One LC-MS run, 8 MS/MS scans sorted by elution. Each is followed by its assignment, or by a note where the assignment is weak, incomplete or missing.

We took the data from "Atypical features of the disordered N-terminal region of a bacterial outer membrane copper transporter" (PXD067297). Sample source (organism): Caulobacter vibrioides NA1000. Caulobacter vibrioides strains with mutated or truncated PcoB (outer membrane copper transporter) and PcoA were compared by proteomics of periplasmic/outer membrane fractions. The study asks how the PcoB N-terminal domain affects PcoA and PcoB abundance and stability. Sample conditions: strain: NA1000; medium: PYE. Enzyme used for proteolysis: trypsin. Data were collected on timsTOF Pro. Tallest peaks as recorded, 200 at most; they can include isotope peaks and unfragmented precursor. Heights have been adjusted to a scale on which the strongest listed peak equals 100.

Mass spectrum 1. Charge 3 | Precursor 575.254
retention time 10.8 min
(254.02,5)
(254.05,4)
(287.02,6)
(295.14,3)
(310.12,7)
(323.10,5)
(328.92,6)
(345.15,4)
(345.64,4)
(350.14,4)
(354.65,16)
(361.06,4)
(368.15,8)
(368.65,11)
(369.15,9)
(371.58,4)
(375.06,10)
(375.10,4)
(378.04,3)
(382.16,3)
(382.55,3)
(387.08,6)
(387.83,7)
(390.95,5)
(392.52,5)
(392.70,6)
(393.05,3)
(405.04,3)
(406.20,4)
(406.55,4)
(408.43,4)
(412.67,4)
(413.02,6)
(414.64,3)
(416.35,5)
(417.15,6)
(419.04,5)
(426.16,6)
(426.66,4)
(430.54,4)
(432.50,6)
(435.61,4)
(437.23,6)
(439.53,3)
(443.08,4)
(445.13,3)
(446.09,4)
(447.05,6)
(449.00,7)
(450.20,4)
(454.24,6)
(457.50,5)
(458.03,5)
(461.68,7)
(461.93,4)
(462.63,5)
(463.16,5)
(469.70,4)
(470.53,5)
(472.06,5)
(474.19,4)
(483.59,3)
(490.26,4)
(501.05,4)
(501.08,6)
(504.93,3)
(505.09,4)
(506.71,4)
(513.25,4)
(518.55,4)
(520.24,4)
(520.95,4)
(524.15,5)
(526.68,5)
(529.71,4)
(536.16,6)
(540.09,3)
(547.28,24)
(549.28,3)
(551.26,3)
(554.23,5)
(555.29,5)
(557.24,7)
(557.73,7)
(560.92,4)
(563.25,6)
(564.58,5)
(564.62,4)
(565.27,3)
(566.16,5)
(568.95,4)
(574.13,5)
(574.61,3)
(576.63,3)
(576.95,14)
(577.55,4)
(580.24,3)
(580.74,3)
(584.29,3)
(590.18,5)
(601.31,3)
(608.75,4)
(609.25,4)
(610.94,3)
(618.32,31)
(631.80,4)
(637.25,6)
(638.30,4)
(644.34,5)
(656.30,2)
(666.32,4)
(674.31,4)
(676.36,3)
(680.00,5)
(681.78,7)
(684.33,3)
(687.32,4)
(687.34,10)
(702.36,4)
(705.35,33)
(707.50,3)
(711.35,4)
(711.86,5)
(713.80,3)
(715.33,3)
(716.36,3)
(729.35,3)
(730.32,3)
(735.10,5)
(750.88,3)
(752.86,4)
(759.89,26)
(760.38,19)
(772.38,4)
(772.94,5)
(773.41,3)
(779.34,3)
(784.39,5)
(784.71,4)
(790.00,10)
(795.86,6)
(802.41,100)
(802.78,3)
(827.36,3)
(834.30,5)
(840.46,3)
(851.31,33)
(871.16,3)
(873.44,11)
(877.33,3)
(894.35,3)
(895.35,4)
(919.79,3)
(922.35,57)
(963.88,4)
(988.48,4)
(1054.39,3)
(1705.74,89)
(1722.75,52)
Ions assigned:
490.26	y6
547.28	y7 +G
618.32	y8 +A
705.35	y9 +S
802.41	y10 +P
873.44	y11 +A
437.23	y11^2
988.48	y12 +D
454.24	b4
368.65	b6^2 +E[+23.9581]E
851.31	b7 +D
426.16	b7^2
922.35	b8 +A
461.68	b8^2
681.78	b14^2
687.34	y9-H2O
784.39	y10-H2O
392.70	y10-H2O^2
834.30	b7-NH3
417.15	b7-H2O^2
580.24	b11-H2O^2
608.75	b12-H2O^2
609.25	b12-NH3^2
637.25	b13-H2O^2
894.35	a8
369.15	b6^2 isotope
426.66	b7^2 isotope
Proposed sequence: ARPEEEDAPSAGGAAGSK with an aluminium ion in place of three protons (+23.958 Da); the site is not settled
Assignment confidence: 90%
Runners-up: nothing close
Protein match: Two-component response regulator chvI (chvI, A0A0H3C437)
Protein positions: 119-136
Observed mass: 1722.740 Da

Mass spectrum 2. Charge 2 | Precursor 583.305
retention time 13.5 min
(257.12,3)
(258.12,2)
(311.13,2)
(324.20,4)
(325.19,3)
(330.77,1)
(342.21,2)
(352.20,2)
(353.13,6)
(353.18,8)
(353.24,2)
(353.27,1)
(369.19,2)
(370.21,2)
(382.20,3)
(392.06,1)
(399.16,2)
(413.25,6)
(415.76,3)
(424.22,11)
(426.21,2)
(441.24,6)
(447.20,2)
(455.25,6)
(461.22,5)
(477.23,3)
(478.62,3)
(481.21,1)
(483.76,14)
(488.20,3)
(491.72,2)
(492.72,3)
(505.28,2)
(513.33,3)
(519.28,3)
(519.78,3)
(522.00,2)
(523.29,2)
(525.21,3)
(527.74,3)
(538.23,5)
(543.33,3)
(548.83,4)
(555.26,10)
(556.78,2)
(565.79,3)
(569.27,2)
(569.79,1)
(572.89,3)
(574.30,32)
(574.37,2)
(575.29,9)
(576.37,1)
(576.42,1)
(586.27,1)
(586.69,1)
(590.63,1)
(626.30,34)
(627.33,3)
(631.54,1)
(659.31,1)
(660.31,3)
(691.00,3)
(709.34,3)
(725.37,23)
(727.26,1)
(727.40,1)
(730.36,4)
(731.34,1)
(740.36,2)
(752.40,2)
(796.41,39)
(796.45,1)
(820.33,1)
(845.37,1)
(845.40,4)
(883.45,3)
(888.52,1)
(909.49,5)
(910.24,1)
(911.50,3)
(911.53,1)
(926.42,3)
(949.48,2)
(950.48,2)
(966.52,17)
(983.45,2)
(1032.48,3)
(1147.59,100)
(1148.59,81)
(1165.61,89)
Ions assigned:
555.26	y4
626.30	y5 +A
725.37	y6 +V
796.41	y7 +A
909.49	y8 +L
455.25	y8^2
966.52	y9 +G
483.76	y9^2
519.28	y10^2 +A
257.12	b3 +QAG
370.21	b4 +L
441.24	b5 +A
481.21	y3-NH3
538.23	y4-NH3
949.48	y9-NH3
352.20	b4-H2O
353.18	b4-NH3
424.22	b5-NH3
523.29	b6-NH3
342.21	a4
574.30	precursor-H2O^2
1165.61	precursor
519.78	y10^2 isotope
950.48	y9-NH3 isotope
Proposed sequence: QAGLAVAGEH[+57.0215]R
Assignment confidence: 75%
Runners-up: nothing close
Observed mass: 1164.595 Da

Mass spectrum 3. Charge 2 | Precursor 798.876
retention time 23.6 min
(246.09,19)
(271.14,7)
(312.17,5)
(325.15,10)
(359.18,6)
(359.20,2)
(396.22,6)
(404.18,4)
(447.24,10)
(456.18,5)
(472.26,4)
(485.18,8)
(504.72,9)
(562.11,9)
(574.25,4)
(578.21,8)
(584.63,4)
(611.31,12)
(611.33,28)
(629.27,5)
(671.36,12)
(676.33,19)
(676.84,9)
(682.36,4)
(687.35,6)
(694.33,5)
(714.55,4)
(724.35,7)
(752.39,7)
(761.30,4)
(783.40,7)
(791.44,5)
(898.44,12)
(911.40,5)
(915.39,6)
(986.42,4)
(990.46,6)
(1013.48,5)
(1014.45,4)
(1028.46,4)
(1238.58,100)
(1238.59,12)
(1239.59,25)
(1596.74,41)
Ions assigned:
611.33	y6
682.36	y7 +A
783.40	y8 +T
898.44	y9 +D
1013.48	y10 +D
1238.58	y12 +PQ
676.33	y13^2 +L
246.09	b3 +GGM
359.18	b4 +L
915.39	b9
986.42	b10 +A
312.17	y3-NH3
1596.74	precursor
676.84	y13^2 isotope
1239.59	y12 isotope
Proposed sequence: GGMLPQDDTAPGQRPG
Assignment confidence: 90%
Runners-up: nothing close
Modified residues: none
Protein match: Beta-barrel assembly machine (BAM) protein BamE (bamE, A0A0H3C826)
Protein positions: 143-158
Observed mass: 1595.737 Da
Residues the ladder does not order: G1-M3, P5-Q6, P11-G16

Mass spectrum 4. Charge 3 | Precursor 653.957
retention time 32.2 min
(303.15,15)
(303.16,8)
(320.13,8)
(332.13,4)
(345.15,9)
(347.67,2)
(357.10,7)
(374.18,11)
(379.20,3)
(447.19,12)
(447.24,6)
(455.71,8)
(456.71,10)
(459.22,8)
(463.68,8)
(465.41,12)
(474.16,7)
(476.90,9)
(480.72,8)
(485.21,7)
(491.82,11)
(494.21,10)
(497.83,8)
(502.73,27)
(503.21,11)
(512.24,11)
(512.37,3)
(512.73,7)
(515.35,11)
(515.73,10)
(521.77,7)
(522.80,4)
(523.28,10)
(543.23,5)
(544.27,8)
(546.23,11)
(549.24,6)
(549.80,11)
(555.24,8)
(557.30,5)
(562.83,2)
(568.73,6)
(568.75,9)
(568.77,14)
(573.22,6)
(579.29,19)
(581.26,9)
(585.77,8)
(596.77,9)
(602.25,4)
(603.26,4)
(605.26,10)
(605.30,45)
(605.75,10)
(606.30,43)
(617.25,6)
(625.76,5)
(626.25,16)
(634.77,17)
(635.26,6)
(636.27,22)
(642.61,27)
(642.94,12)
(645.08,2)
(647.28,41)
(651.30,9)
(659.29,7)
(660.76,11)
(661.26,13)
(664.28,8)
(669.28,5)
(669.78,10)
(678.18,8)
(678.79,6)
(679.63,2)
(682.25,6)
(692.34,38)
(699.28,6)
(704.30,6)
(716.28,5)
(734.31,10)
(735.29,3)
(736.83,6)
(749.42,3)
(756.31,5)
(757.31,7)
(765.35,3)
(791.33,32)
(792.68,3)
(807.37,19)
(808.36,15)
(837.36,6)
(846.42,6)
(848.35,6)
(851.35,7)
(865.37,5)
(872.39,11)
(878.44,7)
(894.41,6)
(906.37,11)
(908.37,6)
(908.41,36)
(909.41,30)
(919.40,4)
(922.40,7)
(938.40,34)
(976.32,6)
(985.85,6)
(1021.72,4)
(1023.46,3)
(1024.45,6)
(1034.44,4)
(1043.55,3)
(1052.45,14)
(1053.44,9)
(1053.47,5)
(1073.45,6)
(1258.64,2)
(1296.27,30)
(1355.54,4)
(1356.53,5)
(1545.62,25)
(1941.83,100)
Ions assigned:
605.30	y5
303.16	y5^2
692.34	y6 +S
807.37	y7 +D
908.41	y8 +T
734.31	b6
791.33	b7 +G
938.40	b8 +F
1052.45	b9 +N
634.77	b11^2 +TD
1355.54	b12 +S
502.73	y9-H2O^2
503.21	y9-NH3^2
605.26	y11-NH3^2
602.25	b5-NH3
1034.44	b9-H2O
568.73	b10-NH3^2
625.76	b11-H2O^2
626.25	b11-NH3^2
669.28	b12-H2O^2
669.78	b12-NH3^2
1024.45	a9
909.41	y8 isotope
Proposed sequence: GK[+57.0215]NDFDGFNTDSPEFGR
Assignment confidence: 35%
Runners-up: nothing close
Observed mass: 1958.849 Da

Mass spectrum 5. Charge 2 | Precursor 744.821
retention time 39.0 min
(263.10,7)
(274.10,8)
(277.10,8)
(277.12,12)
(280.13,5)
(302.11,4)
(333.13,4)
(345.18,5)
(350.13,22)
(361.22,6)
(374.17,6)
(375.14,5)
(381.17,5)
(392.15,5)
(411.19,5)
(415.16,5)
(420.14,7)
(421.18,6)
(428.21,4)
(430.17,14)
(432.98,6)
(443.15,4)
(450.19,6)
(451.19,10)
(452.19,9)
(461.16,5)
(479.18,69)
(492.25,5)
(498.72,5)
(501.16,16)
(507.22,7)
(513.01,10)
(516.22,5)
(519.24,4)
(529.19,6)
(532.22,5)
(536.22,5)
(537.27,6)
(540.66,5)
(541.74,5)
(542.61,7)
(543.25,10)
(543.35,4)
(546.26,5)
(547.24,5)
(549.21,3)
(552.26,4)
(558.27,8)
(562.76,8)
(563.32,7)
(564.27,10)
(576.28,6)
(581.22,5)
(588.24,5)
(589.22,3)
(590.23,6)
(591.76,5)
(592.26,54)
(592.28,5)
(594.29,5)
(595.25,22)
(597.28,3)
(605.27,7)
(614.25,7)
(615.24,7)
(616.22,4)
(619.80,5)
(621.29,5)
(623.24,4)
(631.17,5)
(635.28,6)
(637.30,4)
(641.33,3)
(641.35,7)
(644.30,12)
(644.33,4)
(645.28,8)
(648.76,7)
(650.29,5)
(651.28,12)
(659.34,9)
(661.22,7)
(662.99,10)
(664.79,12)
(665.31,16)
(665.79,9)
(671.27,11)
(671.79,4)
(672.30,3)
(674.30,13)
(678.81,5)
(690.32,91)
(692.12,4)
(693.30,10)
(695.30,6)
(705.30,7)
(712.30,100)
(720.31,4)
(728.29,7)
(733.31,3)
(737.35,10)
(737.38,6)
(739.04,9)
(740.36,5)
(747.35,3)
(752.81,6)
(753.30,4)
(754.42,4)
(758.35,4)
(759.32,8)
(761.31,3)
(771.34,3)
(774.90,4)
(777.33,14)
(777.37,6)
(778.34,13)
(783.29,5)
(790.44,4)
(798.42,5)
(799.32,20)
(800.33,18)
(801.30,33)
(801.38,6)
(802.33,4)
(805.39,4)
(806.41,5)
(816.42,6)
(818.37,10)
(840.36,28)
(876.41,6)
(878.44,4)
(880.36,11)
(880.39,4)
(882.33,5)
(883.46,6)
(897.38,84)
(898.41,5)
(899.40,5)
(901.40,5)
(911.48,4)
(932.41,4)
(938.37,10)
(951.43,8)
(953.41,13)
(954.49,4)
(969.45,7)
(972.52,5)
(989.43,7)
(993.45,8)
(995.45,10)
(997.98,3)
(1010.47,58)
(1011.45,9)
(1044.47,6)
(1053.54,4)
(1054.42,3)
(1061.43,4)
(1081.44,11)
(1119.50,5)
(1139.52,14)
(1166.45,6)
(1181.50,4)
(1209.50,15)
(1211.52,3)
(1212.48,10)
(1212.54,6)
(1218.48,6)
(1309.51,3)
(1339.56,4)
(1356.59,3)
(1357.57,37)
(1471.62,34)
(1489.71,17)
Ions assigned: nothing assigned
Proposed sequence: no reliable match
Observed mass: 1487.627 Da

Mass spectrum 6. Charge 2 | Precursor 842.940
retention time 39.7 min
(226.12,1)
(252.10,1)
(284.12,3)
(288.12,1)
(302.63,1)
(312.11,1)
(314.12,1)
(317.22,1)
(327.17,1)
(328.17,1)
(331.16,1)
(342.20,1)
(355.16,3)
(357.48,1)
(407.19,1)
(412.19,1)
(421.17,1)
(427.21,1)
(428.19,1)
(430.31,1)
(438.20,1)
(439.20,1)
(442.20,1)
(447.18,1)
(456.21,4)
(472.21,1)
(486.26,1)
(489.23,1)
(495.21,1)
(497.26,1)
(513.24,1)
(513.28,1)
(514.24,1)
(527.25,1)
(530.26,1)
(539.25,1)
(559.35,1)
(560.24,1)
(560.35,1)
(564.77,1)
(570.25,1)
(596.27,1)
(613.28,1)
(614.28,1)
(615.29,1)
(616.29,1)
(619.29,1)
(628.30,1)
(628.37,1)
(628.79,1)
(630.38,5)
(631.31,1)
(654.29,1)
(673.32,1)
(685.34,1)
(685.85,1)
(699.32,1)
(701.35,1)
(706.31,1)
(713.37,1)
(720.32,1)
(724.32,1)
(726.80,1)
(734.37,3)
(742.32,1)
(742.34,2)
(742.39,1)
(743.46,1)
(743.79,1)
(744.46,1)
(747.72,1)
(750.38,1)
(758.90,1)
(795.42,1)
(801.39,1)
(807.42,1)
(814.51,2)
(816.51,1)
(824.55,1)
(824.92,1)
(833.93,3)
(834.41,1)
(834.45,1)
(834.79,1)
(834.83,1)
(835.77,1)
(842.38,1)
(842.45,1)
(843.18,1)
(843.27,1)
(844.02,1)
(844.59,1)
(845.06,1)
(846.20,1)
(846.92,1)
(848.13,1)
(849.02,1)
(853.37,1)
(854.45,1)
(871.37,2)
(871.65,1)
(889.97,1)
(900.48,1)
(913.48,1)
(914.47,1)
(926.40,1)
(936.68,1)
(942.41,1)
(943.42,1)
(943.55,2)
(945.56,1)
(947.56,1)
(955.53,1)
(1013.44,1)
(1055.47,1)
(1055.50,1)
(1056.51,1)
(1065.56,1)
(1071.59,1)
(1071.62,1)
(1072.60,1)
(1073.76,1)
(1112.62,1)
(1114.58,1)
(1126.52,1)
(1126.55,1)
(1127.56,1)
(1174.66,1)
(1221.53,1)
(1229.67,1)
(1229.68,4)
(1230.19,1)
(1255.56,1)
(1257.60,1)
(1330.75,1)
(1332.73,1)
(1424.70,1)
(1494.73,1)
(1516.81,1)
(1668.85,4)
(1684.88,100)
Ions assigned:
317.22	y3 +VAK
430.31	y4 +I
559.35	y5 +E
630.38	y6 +A
743.46	y7 +L
814.51	y8 +A
943.55	y9 +E
1071.59	y10 +Q
1229.68	y12 +GT
1330.75	y13 +T
1516.81	y15 +DA
758.90	y15^2
284.12	b3 +PAD
355.16	b4 +A
456.21	b5 +T
513.24	b6 +G
614.28	b7 +T
742.34	b8 +Q
871.37	b9 +E
942.41	b10 +A
1055.50	b11 +L
1126.52	b12 +A
1255.56	b13 +E
750.38	y15-NH3^2
438.20	b5-H2O
495.21	b6-H2O
596.27	b7-H2O
724.32	b8-H2O
853.37	b9-H2O
327.17	a4
833.93	precursor-H2O^2
1684.88	precursor
288.12	internal DAT
615.29	b7 isotope
Proposed sequence: PADATGTQEALAEIVAK
Assignment confidence: 90%
Runners-up: nothing close
Modified residues: none
Protein match: Protein-glutamate methylesterase/protein-glutamine glutaminase 1 (cheB1, O87717)
Protein positions: 108-124
Observed mass: 1683.865 Da
Residues the ladder does not order: P1-A2, V15-K17

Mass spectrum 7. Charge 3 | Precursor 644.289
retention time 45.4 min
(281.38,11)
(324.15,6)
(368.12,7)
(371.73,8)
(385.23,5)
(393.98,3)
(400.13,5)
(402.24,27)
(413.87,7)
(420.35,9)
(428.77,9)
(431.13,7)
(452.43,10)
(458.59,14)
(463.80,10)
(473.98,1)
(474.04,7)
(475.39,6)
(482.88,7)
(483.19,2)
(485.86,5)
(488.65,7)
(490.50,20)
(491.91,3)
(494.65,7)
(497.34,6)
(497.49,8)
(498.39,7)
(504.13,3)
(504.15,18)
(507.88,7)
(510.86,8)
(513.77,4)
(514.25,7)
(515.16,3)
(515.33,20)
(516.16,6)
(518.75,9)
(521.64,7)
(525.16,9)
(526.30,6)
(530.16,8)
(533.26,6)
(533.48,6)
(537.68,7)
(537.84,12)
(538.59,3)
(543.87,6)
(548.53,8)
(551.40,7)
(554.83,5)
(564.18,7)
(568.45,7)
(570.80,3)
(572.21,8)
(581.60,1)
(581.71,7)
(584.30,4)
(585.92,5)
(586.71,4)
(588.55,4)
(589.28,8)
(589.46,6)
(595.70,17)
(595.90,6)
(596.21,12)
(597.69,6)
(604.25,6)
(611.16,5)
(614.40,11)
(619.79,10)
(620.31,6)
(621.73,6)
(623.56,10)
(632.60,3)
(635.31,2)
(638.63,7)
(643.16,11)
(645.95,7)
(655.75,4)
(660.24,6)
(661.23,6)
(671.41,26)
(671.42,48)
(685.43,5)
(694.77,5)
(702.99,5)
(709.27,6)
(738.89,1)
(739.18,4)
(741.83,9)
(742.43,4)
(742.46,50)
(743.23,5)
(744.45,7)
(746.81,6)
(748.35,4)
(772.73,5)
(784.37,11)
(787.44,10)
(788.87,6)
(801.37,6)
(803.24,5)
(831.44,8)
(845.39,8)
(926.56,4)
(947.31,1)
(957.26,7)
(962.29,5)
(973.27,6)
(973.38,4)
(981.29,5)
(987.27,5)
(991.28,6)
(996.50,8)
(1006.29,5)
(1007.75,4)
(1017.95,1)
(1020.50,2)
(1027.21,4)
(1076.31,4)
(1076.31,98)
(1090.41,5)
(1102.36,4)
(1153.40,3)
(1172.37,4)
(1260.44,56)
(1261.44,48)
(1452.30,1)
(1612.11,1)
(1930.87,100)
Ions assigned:
402.24	y3 +NLR
515.33	y4 +I
614.40	y5 +V
671.42	y6 +G
742.46	y7 +A
371.73	y7^2
463.80	y9^2 +AI
619.79	y12^2 +GSD[+52.9115]
1076.31	b11
1260.44	b13 +IA
385.23	y3-NH3
987.27	b10-H2O
1172.37	b12-NH3
1261.44	b13 isotope
Proposed sequence: DGASAQYGSDAIAGVINLR and an iron(III) ion in place of three protons (+52.911 Da), position not fixed by the fragments
Assignment confidence: 40%
Runners-up: nothing close
Observed mass: 1929.845 Da

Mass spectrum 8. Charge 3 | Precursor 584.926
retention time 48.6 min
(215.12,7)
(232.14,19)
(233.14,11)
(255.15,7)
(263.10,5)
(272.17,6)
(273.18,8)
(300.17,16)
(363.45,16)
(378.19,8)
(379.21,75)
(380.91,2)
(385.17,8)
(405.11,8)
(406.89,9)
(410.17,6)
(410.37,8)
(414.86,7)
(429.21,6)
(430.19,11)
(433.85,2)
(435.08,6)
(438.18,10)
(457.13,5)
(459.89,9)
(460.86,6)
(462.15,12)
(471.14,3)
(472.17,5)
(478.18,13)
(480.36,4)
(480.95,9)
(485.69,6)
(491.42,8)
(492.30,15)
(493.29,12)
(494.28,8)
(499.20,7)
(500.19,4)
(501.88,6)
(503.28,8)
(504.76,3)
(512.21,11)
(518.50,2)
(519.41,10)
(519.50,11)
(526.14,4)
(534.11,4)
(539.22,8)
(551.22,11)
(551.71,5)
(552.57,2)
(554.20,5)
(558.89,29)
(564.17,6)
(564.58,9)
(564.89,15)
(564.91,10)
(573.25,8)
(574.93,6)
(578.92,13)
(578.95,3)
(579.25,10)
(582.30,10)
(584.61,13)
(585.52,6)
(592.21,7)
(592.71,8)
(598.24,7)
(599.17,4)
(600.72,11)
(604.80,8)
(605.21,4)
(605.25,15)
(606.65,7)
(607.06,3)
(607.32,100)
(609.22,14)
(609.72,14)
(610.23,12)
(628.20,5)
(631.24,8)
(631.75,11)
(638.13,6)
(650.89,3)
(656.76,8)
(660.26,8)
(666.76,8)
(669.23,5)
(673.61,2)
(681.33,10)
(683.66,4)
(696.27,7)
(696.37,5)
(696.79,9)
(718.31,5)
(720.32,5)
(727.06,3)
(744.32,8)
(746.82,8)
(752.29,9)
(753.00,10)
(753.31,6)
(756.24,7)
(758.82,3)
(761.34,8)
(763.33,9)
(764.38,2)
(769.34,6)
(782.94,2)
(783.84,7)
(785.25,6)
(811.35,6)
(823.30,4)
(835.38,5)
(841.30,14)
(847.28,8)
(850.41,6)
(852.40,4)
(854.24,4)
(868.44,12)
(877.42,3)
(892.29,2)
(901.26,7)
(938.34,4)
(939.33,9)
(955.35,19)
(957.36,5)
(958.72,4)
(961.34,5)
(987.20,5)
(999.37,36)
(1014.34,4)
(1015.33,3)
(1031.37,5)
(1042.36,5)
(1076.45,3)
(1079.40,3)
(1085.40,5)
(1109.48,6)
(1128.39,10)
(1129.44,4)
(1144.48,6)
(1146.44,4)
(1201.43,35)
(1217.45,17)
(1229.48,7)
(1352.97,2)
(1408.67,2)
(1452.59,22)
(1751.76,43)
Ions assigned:
232.14	y2 +GR
379.21	y3 +F
492.30	y4 +L
607.32	y5 +D
868.44	y7 +NF
598.24	y10^2 +TSD[+23.9581]
783.84	y14^2
300.17	b2 +WL
999.37	b9
1146.44	b10 +F
215.12	y2-NH3
850.41	y7-H2O
1076.45	y9-H2O
539.22	y9-NH3^2
718.31	y13-H2O^2
1129.44	b10-NH3
578.92	precursor-H2O^3
579.25	precursor-NH3^3
Proposed sequence: WLGNSTSDNFDLFGR with an aluminium ion in place of three protons (+23.958 Da); the site is not settled
Assignment confidence: 90%
Runners-up: nothing close
Protein match: TonB-dependent outer membrane receptor ChvT (chvT, A0A0H3CCA6)
Protein positions: 1069-1083
Observed mass: 1751.756 Da